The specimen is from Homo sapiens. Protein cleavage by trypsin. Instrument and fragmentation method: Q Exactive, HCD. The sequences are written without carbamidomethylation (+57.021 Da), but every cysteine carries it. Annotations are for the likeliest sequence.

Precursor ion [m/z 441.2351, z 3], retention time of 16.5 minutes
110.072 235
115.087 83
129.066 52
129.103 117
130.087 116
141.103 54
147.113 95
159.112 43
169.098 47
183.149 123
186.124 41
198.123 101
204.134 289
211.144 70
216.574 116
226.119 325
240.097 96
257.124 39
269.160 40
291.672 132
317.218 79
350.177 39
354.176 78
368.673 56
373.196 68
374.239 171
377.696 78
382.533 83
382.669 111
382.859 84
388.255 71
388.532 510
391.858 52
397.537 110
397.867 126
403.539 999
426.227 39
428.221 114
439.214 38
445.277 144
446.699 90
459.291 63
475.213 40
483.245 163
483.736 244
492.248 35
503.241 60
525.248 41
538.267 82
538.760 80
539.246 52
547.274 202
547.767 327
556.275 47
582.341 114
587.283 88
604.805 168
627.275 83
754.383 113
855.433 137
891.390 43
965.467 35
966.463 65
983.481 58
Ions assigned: -
Putative peptide: no peptide assigned
Precursor neutral mass: 1320.683 Da